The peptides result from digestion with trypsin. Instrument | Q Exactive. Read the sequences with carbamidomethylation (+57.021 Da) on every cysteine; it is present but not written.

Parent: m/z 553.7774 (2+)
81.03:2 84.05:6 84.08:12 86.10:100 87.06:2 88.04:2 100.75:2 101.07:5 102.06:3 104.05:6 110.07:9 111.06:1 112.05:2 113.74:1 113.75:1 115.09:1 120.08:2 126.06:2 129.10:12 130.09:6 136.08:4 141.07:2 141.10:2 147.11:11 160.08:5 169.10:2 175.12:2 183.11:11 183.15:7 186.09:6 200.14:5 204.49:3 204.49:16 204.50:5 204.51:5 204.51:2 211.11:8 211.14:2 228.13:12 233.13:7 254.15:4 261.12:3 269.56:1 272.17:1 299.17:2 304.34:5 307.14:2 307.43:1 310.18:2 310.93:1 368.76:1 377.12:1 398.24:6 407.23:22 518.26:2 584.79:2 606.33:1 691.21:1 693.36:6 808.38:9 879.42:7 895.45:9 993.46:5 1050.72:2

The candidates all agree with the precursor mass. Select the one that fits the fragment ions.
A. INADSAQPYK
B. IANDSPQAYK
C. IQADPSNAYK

A, INADSAQPYK. Per candidate, the matched b and y ions number 10 for A, 7 for B and 3 for C.

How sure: secure
Fragment ions: 84.05 = imm(Q-NH3), 84.08 = imm(K-NH3), 86.10 = imm(L/I), 87.06 = imm(N), 88.04 = imm(D), 101.07 = imm(Q), 129.10 = y1-H2O+, 130.09 = y1-NH3+, 136.08 = imm(Y), 147.11 = y1+, 186.09 = int(NA), 200.14 = a2+, 211.11 = b2-NH3+, 228.13 = b2+, 233.13 = int(PY-CO), 261.12 = int(PY), 299.17 = b3+, 310.18 = y2+, 407.23 = y3+, 518.26 = y4-NH3+, 606.33 = y5+, 693.36 = y6+, 808.38 = y7+, 879.42 = y8+, 993.46 = y9+